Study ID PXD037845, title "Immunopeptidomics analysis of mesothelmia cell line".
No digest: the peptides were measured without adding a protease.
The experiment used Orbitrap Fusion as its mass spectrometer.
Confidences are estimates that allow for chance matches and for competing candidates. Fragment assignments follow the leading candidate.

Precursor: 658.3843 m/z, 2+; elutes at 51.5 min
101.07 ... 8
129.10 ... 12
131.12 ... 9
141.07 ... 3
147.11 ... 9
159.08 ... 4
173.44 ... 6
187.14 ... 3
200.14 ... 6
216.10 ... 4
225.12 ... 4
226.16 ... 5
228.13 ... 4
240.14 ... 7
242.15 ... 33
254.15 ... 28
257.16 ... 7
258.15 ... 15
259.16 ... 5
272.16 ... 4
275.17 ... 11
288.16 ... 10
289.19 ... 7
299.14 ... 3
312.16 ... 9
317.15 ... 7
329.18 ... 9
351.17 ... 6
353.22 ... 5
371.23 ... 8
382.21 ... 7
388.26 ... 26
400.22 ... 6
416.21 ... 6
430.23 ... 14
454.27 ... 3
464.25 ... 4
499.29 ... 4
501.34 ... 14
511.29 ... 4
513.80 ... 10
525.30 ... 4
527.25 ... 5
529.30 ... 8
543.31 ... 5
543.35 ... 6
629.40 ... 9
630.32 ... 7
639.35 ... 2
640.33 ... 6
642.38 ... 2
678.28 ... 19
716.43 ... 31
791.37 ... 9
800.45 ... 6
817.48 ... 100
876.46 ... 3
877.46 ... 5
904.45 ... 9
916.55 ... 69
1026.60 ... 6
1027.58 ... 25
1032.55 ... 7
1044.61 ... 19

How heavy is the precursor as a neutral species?
1314.754 Da. Working: subtract the proton mass 1.00728 from the m/z, then multiply by 2.

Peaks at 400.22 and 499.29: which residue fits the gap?
A difference of 99.07 is observed; it matches valine (V), residue mass 99.07.

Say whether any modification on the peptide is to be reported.
No modification to report.

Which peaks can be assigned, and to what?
[(147.11, "y1+ +K"), (275.17, "y2+ +Q"), (388.26, "y3+ +L"), (501.34, "y4+ +I"), (629.40, "y5+ +Q"), (716.43, "y6+ +S"), (817.48, "y7+ +T"), (916.55, "y8+ +V"), (1044.61, "y9+ +Q"), (159.08, "b2+ +GT"), (272.16, "b3+ +L"), (400.22, "b4+ +Q"), (499.29, "b5+ +V"), (129.10, "y1-H2O+"), (257.16, "y2-H2O+"), (258.15, "y2-NH3+"), (371.23, "y3-NH3+"), (800.45, "y7-NH3+"), (1026.60, "y9-H2O+"), (1027.58, "y9-NH3+"), (513.80, "y9-H2O++"), (141.07, "b2-H2O+"), (254.15, "b3-H2O+"), (382.21, "b4-H2O+"), (200.14, "internal QV-CO"), (216.10, "internal SQ"), (228.13, "internal QV"), (242.15, "internal LQ"), (288.16, "internal VTS"), (299.14, "internal TSQ-H2O"), (317.15, "internal TSQ"), (329.18, "internal QVT"), (416.21, "internal QVTS"), (430.23, "internal TSQI"), (101.07, "immonium Q")]

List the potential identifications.
- GTLQVTSQILQK (almost certain)